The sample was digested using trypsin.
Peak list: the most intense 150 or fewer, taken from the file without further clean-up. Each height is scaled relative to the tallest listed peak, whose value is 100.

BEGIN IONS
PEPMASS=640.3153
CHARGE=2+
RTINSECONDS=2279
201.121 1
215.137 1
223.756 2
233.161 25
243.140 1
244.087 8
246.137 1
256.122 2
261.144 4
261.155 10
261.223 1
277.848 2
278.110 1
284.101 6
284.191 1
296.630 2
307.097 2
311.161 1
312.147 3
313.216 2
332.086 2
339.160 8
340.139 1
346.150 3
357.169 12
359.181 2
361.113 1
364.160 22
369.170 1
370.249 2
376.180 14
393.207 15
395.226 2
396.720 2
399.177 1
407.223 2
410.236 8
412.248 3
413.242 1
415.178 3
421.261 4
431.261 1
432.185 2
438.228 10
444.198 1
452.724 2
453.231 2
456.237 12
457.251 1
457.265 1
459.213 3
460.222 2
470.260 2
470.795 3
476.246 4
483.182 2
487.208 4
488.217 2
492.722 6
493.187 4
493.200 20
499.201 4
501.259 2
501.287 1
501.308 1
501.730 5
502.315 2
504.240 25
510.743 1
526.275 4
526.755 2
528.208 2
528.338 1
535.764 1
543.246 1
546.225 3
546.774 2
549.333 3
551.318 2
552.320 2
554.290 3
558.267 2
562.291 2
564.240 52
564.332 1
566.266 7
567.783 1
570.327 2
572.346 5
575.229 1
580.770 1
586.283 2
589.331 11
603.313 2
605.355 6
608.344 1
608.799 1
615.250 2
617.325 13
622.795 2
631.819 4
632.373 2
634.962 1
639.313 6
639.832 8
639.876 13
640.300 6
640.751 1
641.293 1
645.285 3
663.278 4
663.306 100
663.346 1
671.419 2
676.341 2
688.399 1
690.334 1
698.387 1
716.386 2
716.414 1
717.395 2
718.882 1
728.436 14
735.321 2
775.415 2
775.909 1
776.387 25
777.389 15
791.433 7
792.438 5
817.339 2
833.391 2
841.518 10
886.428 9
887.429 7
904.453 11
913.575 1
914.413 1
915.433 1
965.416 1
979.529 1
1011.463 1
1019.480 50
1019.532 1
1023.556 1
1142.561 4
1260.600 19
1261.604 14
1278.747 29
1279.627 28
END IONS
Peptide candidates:
* FIDQIVAEC(cam)GK, probability 99%
Chemical formula: C56H90N14O18S | Cleavages seen: 7 of 10 | Order not shown by the fragments: F1-I2, C9-K11
Assigned peaks: a2 at 233.16, b2 at 261.16, internal IVA at 284.19, y3-H2O at 346.15, internal IDQ at 357.17, internal AEC(cam) at 361.11, y3 at 364.16, b3 at 376.18, internal QIVA at 412.25, y8²⁺ at 452.72, internal DQIV at 456.24, a4 at 476.25, b4-NH3 at 487.21, y4 at 493.20, y9-NH3²⁺ at 501.73, b4 at 504.24, y5-H2O at 546.23, y10-NH3²⁺ at 558.27, y5 at 564.24, a5 at 589.33, b5 at 617.33, y6-H2O at 645.29, y6 at 663.31, b6-H2O at 698.39, b6 at 716.39, b6 isotope at 717.40, y7 at 776.39, y7 isotope at 777.39, y8-H2O at 886.43, y8-H2O isotope at 887.43, y8 at 904.45, y9 at 1019.48